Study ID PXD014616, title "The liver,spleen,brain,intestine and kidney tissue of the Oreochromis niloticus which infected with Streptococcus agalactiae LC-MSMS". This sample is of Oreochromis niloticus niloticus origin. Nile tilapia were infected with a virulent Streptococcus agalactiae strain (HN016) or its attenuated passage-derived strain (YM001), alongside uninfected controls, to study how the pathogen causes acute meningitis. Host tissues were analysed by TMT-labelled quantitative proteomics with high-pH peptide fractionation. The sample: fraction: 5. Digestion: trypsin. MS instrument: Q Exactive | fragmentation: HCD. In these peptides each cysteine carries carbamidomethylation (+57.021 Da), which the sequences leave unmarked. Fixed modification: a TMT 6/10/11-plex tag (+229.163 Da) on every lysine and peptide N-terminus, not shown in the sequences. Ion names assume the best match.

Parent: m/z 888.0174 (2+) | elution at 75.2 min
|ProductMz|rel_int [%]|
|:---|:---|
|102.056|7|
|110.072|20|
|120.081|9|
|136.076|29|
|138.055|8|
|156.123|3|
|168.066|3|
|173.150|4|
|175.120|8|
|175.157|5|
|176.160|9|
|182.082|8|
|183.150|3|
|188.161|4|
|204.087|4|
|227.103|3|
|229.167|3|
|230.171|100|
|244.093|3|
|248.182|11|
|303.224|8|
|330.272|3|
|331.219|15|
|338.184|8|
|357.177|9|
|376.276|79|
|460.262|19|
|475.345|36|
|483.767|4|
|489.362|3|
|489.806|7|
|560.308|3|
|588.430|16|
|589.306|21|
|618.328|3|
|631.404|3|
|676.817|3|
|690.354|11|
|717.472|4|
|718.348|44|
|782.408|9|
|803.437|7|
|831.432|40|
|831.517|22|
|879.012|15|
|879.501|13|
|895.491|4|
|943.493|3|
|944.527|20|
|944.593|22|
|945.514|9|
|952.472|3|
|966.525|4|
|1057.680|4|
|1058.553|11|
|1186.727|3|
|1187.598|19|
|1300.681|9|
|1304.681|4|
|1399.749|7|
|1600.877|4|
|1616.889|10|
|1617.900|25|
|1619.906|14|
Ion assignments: 376.276 is y1; 475.345 is y2; 588.430 is y3; 717.472 is y4; 831.517 is y5; 944.593 is y6; 1057.680 is y7; 1186.727 is y8; 331.219 is b1; 460.262 is b2; 589.306 is b3; 718.348 is b4; 831.432 is b5; 1058.553 is b7; 1187.598 is b8; 1300.681 is b9; 1399.749 is b10; 303.224 is a1; 690.354 is a4; 803.437 is a5; 879.012 is parent-H2O^2; 879.501 is parent-NH3^2; 244.093 is internal NE; 357.177 is internal INE; 102.056 is imm(E); 230.171 is tag ion
Proposed peptide: TEEEIINEIVK, probability 0.99
Modified residues: only the fixed ones
Calculated mass: 1774.0130 Da
Explained intensity: 66%
Backbone bonds with an ion: 10 of 10
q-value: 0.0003
From protein: Acyl-CoA synthetase short-chain family member 3, mitochondrial (ACSS3, A0A669BQ36)
Protein positions: 613-623
Species: Oreochromis niloticus
Precursor neutral mass: 1774.020 Da
Order taken from the database: none